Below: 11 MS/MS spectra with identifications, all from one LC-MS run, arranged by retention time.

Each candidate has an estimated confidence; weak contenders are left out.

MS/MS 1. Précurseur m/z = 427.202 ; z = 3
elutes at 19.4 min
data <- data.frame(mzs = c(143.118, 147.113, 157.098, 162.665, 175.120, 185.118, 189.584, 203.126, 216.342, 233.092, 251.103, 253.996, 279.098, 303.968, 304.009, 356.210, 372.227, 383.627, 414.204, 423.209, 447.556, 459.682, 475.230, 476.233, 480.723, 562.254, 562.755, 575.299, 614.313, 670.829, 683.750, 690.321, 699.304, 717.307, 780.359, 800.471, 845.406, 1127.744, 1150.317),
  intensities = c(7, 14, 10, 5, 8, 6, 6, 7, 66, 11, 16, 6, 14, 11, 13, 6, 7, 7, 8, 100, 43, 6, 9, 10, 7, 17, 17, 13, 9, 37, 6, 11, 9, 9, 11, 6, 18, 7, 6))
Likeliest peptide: GVYDPGRDGSEK
Certainty: probable, 90%
Close rivals: nothing close
Modified residues: none | Measured neutral mass: 1278.584 Da
Explained peaks: 147.11 -> y1, 157.10 -> b2, 414.20 -> y8-H2O++, 423.21 -> y8++, 480.72 -> y9++, 562.25 -> y10++, 562.76 -> y10++ iso1, 845.41 -> y8

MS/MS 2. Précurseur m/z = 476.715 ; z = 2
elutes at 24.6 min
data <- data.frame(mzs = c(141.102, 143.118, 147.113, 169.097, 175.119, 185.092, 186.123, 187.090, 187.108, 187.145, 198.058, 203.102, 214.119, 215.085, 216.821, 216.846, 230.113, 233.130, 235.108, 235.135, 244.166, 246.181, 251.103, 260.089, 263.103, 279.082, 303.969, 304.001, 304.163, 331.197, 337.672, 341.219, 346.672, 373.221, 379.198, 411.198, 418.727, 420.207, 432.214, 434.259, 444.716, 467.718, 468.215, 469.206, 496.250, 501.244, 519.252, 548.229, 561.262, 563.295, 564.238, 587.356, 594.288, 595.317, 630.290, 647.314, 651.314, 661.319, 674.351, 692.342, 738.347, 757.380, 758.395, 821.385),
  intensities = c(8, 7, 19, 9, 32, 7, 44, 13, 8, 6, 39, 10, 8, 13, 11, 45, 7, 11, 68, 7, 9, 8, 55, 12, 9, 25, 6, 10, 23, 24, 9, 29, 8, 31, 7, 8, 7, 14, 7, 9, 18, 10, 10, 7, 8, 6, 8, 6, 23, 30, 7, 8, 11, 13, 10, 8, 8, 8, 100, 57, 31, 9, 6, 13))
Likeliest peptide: MM[+15.9949]LEQER
Certainty: probable, 95%
Close rivals: nothing close
Modified residues: oxidation on M2 | Measured neutral mass: 951.415 Da
Explained peaks: 175.12 -> y1, 215.09 -> b2-CH4SO, 279.08 -> b2, 304.16 -> y2, 337.67 -> y5++, 379.20 -> y6-CH4SO++, 411.20 -> y6++, 432.21 -> y3, 444.72 -> prec-CH4SO++, 467.72 -> prec-H2O++, 561.26 -> y4, 674.35 -> y5, 757.38 -> y6-CH4SO, 821.39 -> y6

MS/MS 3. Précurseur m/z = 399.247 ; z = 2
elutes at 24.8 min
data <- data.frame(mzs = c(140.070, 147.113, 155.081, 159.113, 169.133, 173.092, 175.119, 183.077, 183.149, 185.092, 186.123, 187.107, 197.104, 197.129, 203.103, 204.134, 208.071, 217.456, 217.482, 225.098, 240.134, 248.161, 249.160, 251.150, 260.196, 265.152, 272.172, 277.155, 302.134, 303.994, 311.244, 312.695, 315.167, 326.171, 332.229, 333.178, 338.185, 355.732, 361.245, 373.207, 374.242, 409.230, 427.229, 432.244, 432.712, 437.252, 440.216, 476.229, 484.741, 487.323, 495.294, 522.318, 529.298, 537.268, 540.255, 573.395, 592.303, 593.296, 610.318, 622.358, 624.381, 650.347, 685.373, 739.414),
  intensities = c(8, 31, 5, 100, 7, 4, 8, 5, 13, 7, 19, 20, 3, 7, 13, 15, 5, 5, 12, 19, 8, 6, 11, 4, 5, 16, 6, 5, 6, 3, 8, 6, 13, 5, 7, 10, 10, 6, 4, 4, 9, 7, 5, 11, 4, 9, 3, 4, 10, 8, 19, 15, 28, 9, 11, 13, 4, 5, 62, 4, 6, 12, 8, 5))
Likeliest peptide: SHLVLTK
Certainty: probable, 90%
Close rivals: nothing close
Modified residues: none | Measured neutral mass: 796.479 Da
Explained peaks: 147.11 -> y1, 197.10 -> a2, 225.10 -> b2, 248.16 -> y2, 338.19 -> b3, 355.73 -> y6++, 361.25 -> y3, 437.25 -> b4, 573.40 -> y5

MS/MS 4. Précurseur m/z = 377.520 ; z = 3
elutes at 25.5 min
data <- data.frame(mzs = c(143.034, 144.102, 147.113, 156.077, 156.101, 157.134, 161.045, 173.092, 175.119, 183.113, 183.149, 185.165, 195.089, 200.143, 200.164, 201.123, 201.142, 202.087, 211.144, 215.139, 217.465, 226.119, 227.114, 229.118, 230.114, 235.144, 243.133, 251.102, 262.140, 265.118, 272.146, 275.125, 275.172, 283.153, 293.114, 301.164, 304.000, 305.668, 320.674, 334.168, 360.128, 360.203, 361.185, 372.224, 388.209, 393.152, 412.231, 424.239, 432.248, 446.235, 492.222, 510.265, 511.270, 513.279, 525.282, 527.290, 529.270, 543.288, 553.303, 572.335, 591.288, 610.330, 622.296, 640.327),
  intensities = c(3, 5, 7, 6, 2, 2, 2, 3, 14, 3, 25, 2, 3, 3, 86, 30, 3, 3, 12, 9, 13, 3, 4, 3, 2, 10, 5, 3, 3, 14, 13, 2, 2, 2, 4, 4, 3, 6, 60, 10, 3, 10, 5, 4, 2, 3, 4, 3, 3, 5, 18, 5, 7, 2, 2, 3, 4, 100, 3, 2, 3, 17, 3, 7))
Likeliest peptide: DLYEPTHGAK
Certainty: probable, 90%
Close rivals: nothing close
Modified residues: none | Measured neutral mass: 1129.538 Da
Explained peaks: 147.11 -> y1, 201.12 -> a2, 229.12 -> b2, 275.17 -> y3, 305.67 -> y6++, 361.19 -> y7-H2O++, 412.23 -> y4, 513.28 -> y5, 610.33 -> y6

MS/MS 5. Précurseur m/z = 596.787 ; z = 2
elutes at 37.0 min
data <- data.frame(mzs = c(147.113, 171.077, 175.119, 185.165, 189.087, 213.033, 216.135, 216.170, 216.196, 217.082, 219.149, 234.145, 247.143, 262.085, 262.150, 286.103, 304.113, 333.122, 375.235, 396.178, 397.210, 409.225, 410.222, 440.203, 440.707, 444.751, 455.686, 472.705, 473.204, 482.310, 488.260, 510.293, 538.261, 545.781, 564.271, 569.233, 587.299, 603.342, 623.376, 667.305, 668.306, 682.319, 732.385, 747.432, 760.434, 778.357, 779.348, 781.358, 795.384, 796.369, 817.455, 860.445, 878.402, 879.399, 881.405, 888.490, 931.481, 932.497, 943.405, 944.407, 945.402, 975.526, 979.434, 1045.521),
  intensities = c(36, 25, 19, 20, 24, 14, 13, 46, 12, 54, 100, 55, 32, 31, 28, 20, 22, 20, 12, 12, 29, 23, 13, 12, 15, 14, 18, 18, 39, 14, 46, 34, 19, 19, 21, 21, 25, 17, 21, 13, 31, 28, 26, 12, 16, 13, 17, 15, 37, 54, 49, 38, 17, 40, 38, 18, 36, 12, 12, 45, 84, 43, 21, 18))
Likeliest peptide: M[+15.9949]NAQEDLLSR
Certainty: probable, 90%
Close rivals: nothing close
Modified residues: oxidation on M1 | Measured neutral mass: 1191.559 Da
Explained peaks: 175.12 -> y1, 262.09 -> b2, 262.15 -> y2, 333.12 -> b3, 375.24 -> y3, 603.34 -> y5, 732.39 -> y6, 860.45 -> y7, 931.48 -> y8, 1045.52 -> y9

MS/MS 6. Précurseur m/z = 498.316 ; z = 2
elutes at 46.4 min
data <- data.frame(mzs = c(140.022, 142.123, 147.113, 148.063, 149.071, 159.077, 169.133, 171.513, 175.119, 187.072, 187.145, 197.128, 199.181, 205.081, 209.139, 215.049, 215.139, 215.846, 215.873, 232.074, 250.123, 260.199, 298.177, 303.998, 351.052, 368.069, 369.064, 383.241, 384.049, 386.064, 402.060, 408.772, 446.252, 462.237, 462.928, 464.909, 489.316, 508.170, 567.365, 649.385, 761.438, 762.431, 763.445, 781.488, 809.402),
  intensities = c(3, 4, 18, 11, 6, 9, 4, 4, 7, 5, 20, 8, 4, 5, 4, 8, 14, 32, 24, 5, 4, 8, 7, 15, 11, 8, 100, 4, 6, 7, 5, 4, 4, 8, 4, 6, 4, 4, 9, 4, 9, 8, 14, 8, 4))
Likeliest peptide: LTTLLAHKV
Certainty: probable, 90%
Close rivals: nothing close
Modified residues: none | Measured neutral mass: 994.617 Da
Explained peaks: 187.15 -> a2, 197.13 -> b2-H2O, 215.14 -> b2, 298.18 -> b3-H2O, 383.24 -> y3, 489.32 -> prec-H2O++, 567.37 -> y5, 781.49 -> y7

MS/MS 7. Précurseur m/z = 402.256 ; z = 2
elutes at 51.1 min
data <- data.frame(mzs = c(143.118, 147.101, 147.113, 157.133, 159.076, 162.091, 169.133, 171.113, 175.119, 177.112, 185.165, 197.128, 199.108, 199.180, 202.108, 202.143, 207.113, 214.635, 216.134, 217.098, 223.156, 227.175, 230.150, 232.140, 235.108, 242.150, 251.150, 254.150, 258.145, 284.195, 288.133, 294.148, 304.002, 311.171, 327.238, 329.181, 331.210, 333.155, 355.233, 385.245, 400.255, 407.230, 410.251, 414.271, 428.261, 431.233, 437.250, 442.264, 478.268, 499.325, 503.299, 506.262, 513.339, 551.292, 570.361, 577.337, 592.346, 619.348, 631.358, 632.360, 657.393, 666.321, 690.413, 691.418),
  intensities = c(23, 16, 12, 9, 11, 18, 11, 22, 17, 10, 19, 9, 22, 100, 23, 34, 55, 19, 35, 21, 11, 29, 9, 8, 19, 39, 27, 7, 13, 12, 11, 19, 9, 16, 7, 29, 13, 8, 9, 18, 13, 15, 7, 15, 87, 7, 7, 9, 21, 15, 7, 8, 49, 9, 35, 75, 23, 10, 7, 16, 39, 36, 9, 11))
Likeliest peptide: LIVALM[+15.9949]K
Certainty: probable, 90%
Close rivals: nothing close
Modified residues: oxidation on M6 | Measured neutral mass: 802.497 Da
Explained peaks: 147.11 -> y1, 199.18 -> a2, 227.18 -> b2, 230.15 -> y2-CH4SO, 284.20 -> internal IVA, 294.15 -> y2, 407.23 -> y3, 414.27 -> y4-CH4SO, 431.23 -> internal VALM[+15.9949], 478.27 -> y4, 513.34 -> y5-CH4SO, 577.34 -> y5, 657.39 -> b6, 690.41 -> y6

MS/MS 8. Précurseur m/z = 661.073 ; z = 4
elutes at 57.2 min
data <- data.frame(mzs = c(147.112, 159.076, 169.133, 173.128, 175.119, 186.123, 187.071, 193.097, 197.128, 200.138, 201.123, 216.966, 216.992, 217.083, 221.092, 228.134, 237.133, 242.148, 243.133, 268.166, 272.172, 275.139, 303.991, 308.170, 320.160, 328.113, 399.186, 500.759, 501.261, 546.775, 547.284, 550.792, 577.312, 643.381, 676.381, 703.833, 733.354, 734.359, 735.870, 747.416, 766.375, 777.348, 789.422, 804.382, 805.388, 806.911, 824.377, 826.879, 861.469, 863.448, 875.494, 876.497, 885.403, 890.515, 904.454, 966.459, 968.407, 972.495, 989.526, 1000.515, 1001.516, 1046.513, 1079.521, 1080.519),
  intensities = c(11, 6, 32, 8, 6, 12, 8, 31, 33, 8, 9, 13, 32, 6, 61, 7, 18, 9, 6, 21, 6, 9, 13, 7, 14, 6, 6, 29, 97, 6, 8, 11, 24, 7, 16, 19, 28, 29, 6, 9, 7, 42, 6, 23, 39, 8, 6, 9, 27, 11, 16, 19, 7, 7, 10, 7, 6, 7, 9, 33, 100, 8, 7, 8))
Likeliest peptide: VHAIQC[+57.0215]DVRDPDM[+15.9949]VQNAVSETIK
Certainty: confident, 99%
Close rivals: nothing close
Modified residues: carbamidomethylation on C6 and oxidation on M13 | Measured neutral mass: 2640.263 Da
Explained peaks: 147.11 -> y1, 237.13 -> b2, 308.17 -> b3, 577.31 -> y5, 676.38 -> y6, 703.83 -> b12++, 747.42 -> y7, 777.35 -> b13++, 824.38 -> b7, 826.88 -> b14++, 861.47 -> y8, 972.50 -> y9-NH3, 989.53 -> y9, 1079.52 -> b9, 1080.52 -> b9 iso1

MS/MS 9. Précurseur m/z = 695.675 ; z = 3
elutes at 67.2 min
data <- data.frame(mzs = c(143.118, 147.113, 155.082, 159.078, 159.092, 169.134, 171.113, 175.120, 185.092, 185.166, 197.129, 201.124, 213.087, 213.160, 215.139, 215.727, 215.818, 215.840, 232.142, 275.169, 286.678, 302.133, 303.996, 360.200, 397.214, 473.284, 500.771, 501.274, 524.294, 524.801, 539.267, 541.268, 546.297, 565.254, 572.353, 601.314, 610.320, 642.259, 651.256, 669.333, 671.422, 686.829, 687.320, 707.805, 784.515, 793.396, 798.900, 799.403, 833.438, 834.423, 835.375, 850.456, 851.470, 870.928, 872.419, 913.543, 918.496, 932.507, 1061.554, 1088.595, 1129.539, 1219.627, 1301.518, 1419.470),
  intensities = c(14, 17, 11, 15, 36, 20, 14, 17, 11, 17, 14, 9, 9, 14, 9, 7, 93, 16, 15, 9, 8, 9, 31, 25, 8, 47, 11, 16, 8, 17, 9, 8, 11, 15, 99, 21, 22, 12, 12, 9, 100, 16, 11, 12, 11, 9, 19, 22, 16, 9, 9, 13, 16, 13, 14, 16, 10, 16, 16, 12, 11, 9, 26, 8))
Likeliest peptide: GTWESHPETM[+15.9949]ELVVLQGR
Certainty: confident, 99%
Close rivals: nothing close
Modified residues: oxidation on M10 | Measured neutral mass: 2084.003 Da
Explained peaks: 159.08 -> b2, 159.09 -> imm W, 175.12 -> y1, 232.14 -> y2, 286.68 -> y5++, 360.20 -> y3, 473.28 -> y4, 572.35 -> y5, 642.26 -> b11-H2O++, 651.26 -> b11++, 671.42 -> y6, 707.81 -> b12++, 784.52 -> y7, 870.93 -> y15++, 913.54 -> y8, 1301.52 -> b11

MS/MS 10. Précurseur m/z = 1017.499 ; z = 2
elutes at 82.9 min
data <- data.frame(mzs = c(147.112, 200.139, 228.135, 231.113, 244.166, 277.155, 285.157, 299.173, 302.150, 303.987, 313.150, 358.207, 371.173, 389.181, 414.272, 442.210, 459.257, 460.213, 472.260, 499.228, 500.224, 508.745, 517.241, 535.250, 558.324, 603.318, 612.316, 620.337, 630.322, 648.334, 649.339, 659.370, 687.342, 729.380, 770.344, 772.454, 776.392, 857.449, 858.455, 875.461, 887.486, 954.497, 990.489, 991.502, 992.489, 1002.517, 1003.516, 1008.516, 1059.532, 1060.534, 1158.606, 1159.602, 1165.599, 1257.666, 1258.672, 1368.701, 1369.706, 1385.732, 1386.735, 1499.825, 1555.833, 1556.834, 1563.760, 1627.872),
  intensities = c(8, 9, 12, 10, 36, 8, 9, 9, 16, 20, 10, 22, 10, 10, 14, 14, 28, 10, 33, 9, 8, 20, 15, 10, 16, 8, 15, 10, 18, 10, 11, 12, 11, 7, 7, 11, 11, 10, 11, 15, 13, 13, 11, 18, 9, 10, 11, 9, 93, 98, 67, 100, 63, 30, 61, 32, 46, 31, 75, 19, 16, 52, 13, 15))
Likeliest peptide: IYYGGSEVPNPGITFTYR
Certainty: probable, 90%
Close rivals: nothing close
Modified residues: none | Measured neutral mass: 2032.983 Da
Explained peaks: 277.16 -> b2, 687.34 -> y5, 770.34 -> b7, 857.45 -> y7, 858.46 -> y7 iso1, 954.50 -> y8, 1008.52 -> prec-H2O++, 1165.60 -> y10
Apparently also in the isolation window: NIGWGTDQGIGGFGEEPGIK, 2+, precursor 1016.49. Ions: 147.11 -> y1, 228.14 -> b2, 285.16 -> b3, 414.27 -> y4, 729.38 -> y7, 990.49 -> y10

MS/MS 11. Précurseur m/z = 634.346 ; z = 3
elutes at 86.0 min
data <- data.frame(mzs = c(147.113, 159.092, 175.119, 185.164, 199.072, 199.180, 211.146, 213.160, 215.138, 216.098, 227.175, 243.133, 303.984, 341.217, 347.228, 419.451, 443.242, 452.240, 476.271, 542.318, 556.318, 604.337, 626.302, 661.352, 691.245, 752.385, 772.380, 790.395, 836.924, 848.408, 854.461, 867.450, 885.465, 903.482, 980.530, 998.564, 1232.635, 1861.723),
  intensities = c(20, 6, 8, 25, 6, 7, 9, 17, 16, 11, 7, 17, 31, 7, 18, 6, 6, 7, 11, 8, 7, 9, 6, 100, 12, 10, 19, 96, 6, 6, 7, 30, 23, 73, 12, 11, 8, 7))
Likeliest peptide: VLQSQLDTLLEGQESIK
Certainty: confident, 99%
Close rivals: nothing close
Modified residues: none | Measured neutral mass: 1900.016 Da
Explained peaks: 147.11 -> y1, 185.16 -> a2, 199.18 -> internal LL-CO, 213.16 -> b2, 215.14 -> internal TL, 216.10 -> internal QS, 227.18 -> internal LL, 243.13 -> internal LE, 341.22 -> b3, 347.23 -> y3, 443.24 -> y8-H2O++, 452.24 -> y8++, 476.27 -> y4, 604.34 -> y5, 661.35 -> y6, 772.38 -> y7-H2O, 790.40 -> y7, 867.45 -> b8-H2O, 885.47 -> b8, 903.48 -> y8, 980.53 -> b9-H2O, 998.56 -> b9, 1232.64 -> y11

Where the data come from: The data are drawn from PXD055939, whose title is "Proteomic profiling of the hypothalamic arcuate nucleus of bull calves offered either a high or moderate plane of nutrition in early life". Species of origin: Bos taurus. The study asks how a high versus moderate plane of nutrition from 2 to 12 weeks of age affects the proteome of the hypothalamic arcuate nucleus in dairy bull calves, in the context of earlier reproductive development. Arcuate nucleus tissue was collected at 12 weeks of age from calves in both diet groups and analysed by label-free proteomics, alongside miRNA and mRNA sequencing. The sample: material: hypothalamic arcuate nucleus. Protease used: trypsin. Fragment spectra were generated by HCD and measured on Q Exactive HF.